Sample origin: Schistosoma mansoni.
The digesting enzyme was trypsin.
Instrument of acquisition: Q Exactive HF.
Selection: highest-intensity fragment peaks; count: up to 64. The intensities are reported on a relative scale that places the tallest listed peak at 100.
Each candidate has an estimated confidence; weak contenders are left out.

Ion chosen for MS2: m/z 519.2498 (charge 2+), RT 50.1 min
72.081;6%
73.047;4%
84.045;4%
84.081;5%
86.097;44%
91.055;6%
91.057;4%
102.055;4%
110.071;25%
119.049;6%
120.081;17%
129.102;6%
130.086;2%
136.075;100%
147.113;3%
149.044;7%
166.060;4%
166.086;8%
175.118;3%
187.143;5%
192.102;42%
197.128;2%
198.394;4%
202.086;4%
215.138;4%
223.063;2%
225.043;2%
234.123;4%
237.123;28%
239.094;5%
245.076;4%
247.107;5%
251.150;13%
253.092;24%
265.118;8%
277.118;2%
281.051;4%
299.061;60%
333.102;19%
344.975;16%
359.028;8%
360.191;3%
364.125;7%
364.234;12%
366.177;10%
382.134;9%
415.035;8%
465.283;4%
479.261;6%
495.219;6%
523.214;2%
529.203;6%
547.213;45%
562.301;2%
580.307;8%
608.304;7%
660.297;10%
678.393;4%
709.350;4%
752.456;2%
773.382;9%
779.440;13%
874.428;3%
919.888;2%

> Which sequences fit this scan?
1. YTIIHDEF, probability 98%

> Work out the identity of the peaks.
y1 166.086; y4 547.213; y5 660.297; y6 773.382; y7 874.428; b2 265.118; y2-H2O 277.118; y4-H2O 529.203; b2-H2O 247.107; b3-H2O 360.191; a2 237.123; internal-TI-CO 187.143; internal-TI-H2O 197.128; internal-TI 215.138; internal-DE 245.076; internal-IH 251.150; internal-HD 253.092; internal-HDE-H2O 364.125; internal-IIH 364.234; internal-IHD 366.177; internal-HDE 382.134; internal-TIIH 465.283; internal-IIHD 479.261; internal-IHDE 495.219; immonium E-H2O 84.045; immonium L/I 86.097; immonium E 102.055; immonium H 110.071; immonium F 120.081; immonium Y 136.075

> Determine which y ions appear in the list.
y1, y4, y5, y6 and y7.

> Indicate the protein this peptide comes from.
Putative thioredoxin-like protein (A0A3Q0KNS8), residues 397 to 404.

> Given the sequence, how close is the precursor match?
Expected m/z 519.2506; deviation -1.5 ppm.